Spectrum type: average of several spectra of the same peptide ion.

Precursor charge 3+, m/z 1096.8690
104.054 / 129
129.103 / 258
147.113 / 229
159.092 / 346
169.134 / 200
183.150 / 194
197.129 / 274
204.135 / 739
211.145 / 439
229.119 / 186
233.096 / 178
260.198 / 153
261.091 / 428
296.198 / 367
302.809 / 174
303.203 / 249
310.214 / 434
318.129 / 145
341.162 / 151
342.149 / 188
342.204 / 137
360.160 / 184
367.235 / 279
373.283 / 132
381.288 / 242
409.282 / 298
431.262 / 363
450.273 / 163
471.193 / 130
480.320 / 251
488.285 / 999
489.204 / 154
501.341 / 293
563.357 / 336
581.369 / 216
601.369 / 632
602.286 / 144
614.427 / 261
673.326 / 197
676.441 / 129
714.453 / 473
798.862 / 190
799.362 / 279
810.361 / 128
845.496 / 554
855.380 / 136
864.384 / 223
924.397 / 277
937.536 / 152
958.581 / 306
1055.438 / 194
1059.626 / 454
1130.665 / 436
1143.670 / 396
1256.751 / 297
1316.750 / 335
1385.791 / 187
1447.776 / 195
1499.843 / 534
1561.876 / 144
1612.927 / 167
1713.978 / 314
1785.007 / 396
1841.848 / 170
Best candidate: EMVELAPAHFADGNN[Deamidated]MLMWATLMLLGGAVGK (confidence 0.55); or EMVELAPAHFADGN[Deamidated]NMLMWATLMLLGGAVGK (confidence 0.40)
Protein: NADH-quinone oxidoreductase subunit L (nuoL, P33607)
Residues: 199-229
Fragment annotation (best match):
104.054 / 129 <imm M>
129.103 / 258 <y1-H2O>
147.113 / 229 <y1>
159.092 / 346 <imm W>
169.134 / 200 <?>
183.150 / 194 <?>
197.129 / 274 <?>
204.135 / 739 <y2>
211.145 / 439 <?>
229.119 / 186 <VE internal>
233.096 / 178 <a2>
260.198 / 153 <?>
261.091 / 428 <b2>
296.198 / 367 <?>
302.809 / 174 <?>
303.203 / 249 <y3>
310.214 / 434 <?>
318.129 / 145 <MW internal>
341.162 / 151 <?>
342.149 / 188 <b3-H2O>
342.204 / 137 <VEL internal>
360.160 / 184 <b3>
367.235 / 279 <?>
373.283 / 132 <?>
381.288 / 242 <?>
409.282 / 298 <?>
431.262 / 363 <y5>
450.273 / 163 <?>
471.193 / 130 <b4-H2O>
480.320 / 251 <?>
488.285 / 999 <y6>
489.204 / 154 <b4>
501.341 / 293 <?>
563.357 / 336 <?>
581.369 / 216 <?>
601.369 / 632 <y7>
602.286 / 144 <b5>
614.427 / 261 <?>
673.326 / 197 <b6>
676.441 / 129 <?>
714.453 / 473 <y8>
798.862 / 190 <?>
799.362 / 279 <b15++>
810.361 / 128 <?>
845.496 / 554 <y9>
855.380 / 136 <?>
864.384 / 223 <?>
924.397 / 277 <?>
937.536 / 152 <?>
958.581 / 306 <y10>
1055.438 / 194 <?>
1059.626 / 454 <y11>
1130.665 / 436 <y12>
1143.670 / 396 <?>
1256.751 / 297 <?>
1316.750 / 335 <y13>
1385.791 / 187 <?>
1447.776 / 195 <y14>
1499.843 / 534 <?>
1561.876 / 144 <?>
1612.927 / 167 <?>
1713.978 / 314 <?>
1785.007 / 396 <?>
1841.848 / 170 <?>

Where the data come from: Sample origin: Escherichia coli. Fragmentation method: HCD.